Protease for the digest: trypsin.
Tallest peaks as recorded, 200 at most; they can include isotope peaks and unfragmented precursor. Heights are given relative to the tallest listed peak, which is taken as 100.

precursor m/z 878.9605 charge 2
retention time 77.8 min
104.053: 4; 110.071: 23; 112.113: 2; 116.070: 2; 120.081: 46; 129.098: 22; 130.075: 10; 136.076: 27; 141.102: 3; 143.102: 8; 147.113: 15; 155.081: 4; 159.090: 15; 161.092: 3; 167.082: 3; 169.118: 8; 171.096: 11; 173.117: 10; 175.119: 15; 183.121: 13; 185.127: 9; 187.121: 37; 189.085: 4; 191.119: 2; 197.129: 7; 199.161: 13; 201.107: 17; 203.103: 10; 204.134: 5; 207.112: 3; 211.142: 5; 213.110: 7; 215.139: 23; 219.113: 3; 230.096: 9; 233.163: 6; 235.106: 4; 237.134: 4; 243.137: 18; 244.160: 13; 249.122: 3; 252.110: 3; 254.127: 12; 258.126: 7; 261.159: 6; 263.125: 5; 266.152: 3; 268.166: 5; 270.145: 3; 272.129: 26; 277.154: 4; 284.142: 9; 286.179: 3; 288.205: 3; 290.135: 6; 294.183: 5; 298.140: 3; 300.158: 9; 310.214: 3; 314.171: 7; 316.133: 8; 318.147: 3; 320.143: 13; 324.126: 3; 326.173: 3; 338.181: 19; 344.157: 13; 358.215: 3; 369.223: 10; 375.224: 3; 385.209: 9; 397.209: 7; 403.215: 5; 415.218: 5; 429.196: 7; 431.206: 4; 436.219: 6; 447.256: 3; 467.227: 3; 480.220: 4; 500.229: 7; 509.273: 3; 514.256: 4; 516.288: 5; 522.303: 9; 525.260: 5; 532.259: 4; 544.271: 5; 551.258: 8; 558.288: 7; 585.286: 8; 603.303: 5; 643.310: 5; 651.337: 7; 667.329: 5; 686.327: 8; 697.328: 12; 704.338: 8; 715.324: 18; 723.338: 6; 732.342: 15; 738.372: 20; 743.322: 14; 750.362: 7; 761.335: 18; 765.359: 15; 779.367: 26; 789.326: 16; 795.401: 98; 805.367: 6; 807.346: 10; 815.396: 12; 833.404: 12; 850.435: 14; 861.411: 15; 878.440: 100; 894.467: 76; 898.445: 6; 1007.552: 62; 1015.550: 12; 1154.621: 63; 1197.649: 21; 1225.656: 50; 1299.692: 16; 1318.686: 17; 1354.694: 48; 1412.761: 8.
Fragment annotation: 120.08 is F immonium; 136.08 is Y immonium; 161.09 is a2; 175.12 is y1; 185.13 is int. AL; 189.09 is b2; 191.12 is int. AF-CO; 197.13 is int. TI-H2O; 215.14 is int. TI; 219.11 is int. AF; 233.16 is int. FL-CO; 261.16 is int. FL; 272.13 is b3-H2O; 277.15 is int. LY; 290.14 is b3; 314.17 is int. IEA; 338.18 is y2; 375.22 is a4; 385.21 is b4-H2O; 403.22 is b4; 415.22 is int. TIEA; 514.26 is b5-H2O; 522.30 is y4; 532.26 is b5; 585.29 is b6-H2O; 603.30 is b6; 651.34 is y5; 738.37 is y6; 750.36 is b7; 795.40 is y7; 894.47 is y8; 1007.55 is y9; 1154.62 is y10; 1225.66 is y11; 1354.69 is y12
Rank 1: TSTIEAFLVGSEALYR
Confidence: very high
PTMs: none | Share of listed intensity explained: 43% | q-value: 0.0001 | Order not fixed by the main ion series: T1-S2, A13-L14